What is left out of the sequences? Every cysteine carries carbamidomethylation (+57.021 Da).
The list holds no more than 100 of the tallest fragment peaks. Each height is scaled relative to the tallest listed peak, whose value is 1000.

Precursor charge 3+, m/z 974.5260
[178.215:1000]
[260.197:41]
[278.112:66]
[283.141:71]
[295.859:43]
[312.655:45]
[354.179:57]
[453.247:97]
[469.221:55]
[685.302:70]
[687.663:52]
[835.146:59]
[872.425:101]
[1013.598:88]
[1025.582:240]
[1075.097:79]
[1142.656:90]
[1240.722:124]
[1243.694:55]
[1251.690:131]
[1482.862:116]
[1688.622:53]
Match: AAYNPGQAVPWNAVK(+114.04)VQTLSNQPLLK
Est. probability: 90%
Modified residues: a diglycine remnant of ubiquitin on K15
Elemental formula: C132H209N37O38
Theoretical neutral mass: 2920.5559 Da
Share of listed intensity explained: 46%
Bond coverage: 7 of 25
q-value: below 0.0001
Stretches of unproven order: A1-N4, P5-A8, P10-V14, V16-Q17, T18-L24, L25-K26
Explained peaks: 260.20 -> y2+; 283.14 -> int PGQ; 354.18 -> int PGQA; 453.25 -> int NQPL; 469.22 -> int PWNA; 685.30 -> b7-NH3+; 872.43 -> b9+; 1013.60 -> y9+; 1025.58 -> y17++; 1075.10 -> y18++; 1240.72 -> y11+; 1251.69 -> y22++; 1482.86 -> y12+

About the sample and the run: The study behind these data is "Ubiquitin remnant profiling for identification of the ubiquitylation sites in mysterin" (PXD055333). The material is from Homo sapiens. Sample conditions: strain: HEK293T; material: cells; extract: K-ε-GG ubiquitin remnant peptide enrichment. Protein cleavage by trypsin. The mass spectrometer used was Orbitrap Fusion Lumos, with HCD as the fragmentation method.